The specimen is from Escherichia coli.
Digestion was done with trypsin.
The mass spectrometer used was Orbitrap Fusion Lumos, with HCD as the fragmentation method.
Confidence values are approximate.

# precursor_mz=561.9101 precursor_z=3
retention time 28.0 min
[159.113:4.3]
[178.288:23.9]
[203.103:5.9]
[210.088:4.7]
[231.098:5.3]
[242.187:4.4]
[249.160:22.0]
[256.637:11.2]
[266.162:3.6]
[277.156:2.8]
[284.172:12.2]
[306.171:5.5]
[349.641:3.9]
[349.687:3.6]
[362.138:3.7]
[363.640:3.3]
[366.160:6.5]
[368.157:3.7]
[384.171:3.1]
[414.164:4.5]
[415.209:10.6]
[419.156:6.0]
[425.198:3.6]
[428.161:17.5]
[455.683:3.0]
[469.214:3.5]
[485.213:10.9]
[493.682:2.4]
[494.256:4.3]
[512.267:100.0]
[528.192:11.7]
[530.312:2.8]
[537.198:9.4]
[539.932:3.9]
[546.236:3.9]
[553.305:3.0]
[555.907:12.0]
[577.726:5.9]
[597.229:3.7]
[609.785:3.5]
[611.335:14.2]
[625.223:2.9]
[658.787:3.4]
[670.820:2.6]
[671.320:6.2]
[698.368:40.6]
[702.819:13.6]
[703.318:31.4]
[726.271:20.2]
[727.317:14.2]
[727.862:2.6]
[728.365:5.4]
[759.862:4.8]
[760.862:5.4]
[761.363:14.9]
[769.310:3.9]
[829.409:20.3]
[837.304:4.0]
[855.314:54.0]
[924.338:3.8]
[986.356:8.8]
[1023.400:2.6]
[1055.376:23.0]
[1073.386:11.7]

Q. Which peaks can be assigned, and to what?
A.
mz,ion
284.172,y(2) +HK
415.209,y(3) +M
512.267,y(4) +P
256.637,y(4)++
611.335,y(5) +V
306.171,y(5)++
698.368,y(6) +S
349.687,y(6)++
829.409,y(7) +M
658.787,y(11)++
727.317,y(12)++ +H
485.213,y(12)+++
231.098,b(2) +TE
368.157,b(3) +H
597.229,b(5) +DN
726.271,b(6) +E
363.640,b(6)++
855.314,b(7) +E
428.161,b(7)++
986.356,b(8) +M
493.682,b(8)++
1073.386,b(9) +S
537.198,b(9)++
769.310,b(13)++
266.162,y(2)-H2O
494.256,y(4)-H2O
837.304,b(7)-H2O
419.156,b(7)-H2O++
1055.376,b(9)-H2O
528.192,b(9)-H2O++
577.726,b(10)-H2O++
203.103,a(2)
555.907,precursor-H2O+++
366.160,int PMH

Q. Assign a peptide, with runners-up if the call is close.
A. TEHDNEEMSVPMHK, confident